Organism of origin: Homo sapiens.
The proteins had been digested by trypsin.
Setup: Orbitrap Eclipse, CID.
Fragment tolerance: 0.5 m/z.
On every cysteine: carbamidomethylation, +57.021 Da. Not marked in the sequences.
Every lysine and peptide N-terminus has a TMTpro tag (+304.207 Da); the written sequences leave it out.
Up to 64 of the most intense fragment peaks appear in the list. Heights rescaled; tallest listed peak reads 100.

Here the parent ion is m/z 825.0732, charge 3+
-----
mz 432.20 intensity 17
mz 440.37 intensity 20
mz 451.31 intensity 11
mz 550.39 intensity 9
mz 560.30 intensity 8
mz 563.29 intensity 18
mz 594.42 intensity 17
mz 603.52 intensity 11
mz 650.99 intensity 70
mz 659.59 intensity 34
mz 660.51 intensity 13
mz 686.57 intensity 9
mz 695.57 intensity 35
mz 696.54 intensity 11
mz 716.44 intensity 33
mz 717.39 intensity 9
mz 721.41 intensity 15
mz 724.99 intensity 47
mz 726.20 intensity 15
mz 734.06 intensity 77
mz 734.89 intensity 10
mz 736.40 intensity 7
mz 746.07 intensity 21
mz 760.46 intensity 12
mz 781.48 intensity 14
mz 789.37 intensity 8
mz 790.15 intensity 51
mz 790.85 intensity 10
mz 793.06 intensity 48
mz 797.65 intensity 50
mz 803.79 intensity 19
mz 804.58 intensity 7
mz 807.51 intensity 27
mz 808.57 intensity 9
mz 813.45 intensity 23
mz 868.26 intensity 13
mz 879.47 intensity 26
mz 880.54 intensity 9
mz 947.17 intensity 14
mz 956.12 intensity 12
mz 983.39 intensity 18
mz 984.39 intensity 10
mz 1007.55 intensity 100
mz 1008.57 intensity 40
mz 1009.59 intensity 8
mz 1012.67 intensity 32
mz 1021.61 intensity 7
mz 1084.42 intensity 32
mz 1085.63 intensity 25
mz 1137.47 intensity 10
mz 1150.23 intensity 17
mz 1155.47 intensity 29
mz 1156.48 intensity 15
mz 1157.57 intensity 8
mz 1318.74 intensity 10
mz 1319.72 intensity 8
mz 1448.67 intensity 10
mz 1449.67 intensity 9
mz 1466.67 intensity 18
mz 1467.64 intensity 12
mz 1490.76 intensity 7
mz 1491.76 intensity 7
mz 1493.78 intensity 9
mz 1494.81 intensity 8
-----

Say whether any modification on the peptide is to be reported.
Yes. Reportable: oxidation on M14.

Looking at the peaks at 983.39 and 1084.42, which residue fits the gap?
The gap is 101.03, which matches threonine (T), residue mass 101.05.

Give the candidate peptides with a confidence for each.
1. PSAVGYQPTLATDM[Oxidation]GTMQER, near certain

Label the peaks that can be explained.
432.20 (y3), 560.30 (b3), 563.29 (y4), 603.52 (b9++), 650.99 (b10-H2O++), 659.59 (b10++ or b4), 686.57 (b11-H2O++), 695.57 (b11++), 716.44 (b5), 717.39 (b5 isotope), 721.41 (y6), 724.99 (y13-H2O++), 734.06 (y13++), 746.07 (b12++), 797.65 (y14++), 868.26 (y7 or b14-H2O++), 879.47 (b6 or y15++), 947.17 (b16-H2O++), 956.12 (b16++), 983.39 (y8), 984.39 (y8 isotope), 1007.55 (b7), 1008.57 (b7 isotope), 1012.67 (b17-H2O++), 1021.61 (b17++), 1084.42 (y9), 1137.47 (y10-H2O), 1150.23 (b19++), 1155.47 (y10), 1156.48 (y10 isotope), 1318.74 (b10), 1319.72 (b10 isotope), 1448.67 (y13-H2O), 1449.67 (y13-H2O isotope), 1466.67 (y13), 1467.64 (y13 isotope), 1490.76 (b12), 1491.76 (b12 isotope)

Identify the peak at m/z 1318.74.
m/z 1318.74, ion b10, the first 10 residues (PSAVGYQPTL), charge 1+.

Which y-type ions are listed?
y3, y4, y6, y8, y9, y10, y13 and y14.

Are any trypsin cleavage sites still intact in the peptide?
None were missed.

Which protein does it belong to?
ATP synthase F(1) complex subunit beta, mitochondrial (ATP5F1B, P06576), residues 326 to 345.